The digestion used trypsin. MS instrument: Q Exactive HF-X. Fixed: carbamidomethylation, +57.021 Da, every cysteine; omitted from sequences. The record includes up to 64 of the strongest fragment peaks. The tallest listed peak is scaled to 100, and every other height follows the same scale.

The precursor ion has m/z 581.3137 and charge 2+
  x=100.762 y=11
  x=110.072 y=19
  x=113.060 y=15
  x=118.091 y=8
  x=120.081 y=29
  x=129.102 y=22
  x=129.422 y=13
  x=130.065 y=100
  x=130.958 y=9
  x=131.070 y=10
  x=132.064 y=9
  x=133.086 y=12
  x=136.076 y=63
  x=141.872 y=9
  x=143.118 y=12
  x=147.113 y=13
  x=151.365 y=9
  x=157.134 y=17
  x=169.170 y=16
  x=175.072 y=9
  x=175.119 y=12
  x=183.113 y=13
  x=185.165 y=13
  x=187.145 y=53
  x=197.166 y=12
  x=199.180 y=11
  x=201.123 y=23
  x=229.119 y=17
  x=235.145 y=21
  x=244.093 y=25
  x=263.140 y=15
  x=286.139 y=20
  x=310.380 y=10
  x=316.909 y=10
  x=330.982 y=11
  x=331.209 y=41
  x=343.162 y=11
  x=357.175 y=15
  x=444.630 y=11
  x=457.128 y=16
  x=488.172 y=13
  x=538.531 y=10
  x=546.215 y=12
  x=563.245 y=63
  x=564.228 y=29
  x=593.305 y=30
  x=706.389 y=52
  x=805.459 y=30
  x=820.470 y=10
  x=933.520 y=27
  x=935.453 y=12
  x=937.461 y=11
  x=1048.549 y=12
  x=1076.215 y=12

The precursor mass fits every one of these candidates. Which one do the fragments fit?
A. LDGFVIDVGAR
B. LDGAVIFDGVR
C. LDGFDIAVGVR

LDGAVIFDGVR, listed as B. Matched b and y ions: 5 for A, 10 for B and 6 for C.

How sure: high, 90%
Annotation: 120.081 (F immonium); 175.119 (y(1)+); 201.123 (a(2)+); 229.119 (b(2)+); 244.093 (internal-DGA); 286.139 (b(3)+); 331.209 (y(3)+); 343.162 (internal-DGAV); 357.175 (b(4)+); 593.305 (y(5)+); 706.389 (y(6)+); 805.459 (y(7)+); 933.520 (y(9)+); 1048.549 (y(10)+)